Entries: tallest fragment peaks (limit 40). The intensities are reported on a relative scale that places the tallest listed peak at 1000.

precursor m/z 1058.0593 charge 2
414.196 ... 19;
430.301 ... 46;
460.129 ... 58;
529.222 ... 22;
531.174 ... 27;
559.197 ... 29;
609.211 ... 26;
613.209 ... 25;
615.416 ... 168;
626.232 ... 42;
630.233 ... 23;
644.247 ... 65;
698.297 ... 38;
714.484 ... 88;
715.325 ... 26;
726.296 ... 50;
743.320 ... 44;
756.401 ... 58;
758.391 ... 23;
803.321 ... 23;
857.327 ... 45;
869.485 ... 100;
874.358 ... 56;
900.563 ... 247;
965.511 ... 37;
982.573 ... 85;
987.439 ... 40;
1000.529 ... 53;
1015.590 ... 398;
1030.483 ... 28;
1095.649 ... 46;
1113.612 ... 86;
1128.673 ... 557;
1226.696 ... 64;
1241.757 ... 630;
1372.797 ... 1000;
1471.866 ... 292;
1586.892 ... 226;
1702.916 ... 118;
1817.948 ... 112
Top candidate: LANDDDVMLLDWVK(+57.02)GLLK
Assignment confidence: moderate, 70%
Labelled peaks:
414.196 b4
430.301 y4
460.129 internal NDDD
529.222 b5
615.416 y5
644.247 b6
714.484 y6
715.325 a7
726.296 b7-NH3
743.320 b7
857.327 b8-NH3
874.358 b8
900.563 y7
987.439 b9
1015.590 y8
1128.673 y9
1241.757 y10
1372.797 y11
1471.866 y12
1586.892 y13

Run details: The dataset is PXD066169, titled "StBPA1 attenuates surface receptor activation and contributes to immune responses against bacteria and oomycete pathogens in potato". The biological material was derived from Solanum tuberosum. Sample conditions: material: recombinant protein (GST-StBPA) in vitro kinase reaction; treatment: MBP-StBAK1 kinase domain. Peptides were generated by digestion with trypsin. Measured on Q Exactive.